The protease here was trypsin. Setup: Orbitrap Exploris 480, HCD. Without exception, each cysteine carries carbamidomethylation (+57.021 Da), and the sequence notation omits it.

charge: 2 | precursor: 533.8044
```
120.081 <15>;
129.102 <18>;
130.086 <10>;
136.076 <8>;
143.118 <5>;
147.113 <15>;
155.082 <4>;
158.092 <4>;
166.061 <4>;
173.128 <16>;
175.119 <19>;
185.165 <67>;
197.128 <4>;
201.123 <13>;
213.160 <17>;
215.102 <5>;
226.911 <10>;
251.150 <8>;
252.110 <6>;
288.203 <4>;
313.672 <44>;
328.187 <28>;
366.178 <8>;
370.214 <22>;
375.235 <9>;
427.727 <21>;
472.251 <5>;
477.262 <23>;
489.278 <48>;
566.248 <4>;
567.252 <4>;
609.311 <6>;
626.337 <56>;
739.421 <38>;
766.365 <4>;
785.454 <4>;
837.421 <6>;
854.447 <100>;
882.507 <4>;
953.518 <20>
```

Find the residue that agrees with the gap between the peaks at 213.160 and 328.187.
The residue mass of aspartate (D) is 115.027, which matches the gap of 115.027.

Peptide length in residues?
Residues: 9.

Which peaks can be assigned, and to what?
175.119 → y1 +R
288.203 → y2 +L
375.235 → y3 +S
489.278 → y4 +N
626.337 → y5 +H
313.672 → y5(2+)
739.421 → y6 +L
370.214 → y6(2+)
854.447 → y7 +D
427.727 → y7(2+)
953.518 → y8 +V
477.262 → y8(2+)
213.160 → b2 +IV
328.187 → b3 +D
158.092 → y1-NH3
472.251 → y4-NH3
609.311 → y5-NH3
837.421 → y7-NH3
185.165 → a2
173.128 → int SL-CO
201.123 → int SL
215.102 → int VD
251.150 → int LH
252.110 → int HN
366.178 → int DLH

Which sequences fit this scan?
IVDLHNSLR
P(correct): 0.99
Runners-up: none found

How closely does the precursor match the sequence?
m/z (calc) = 533.8038; error = +1.1 ppm.

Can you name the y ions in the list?
y1, y2, y3, y4, y5, y6, y7 and y8.

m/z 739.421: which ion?
Ion: y6. m/z: 739.421. Corresponds to the last 6 residues (LHNSLR), charge 1+.

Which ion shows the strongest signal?
Peak at m/z 854.447, assigned y7: the last 7 residues (DLHNSLR), charge 1+.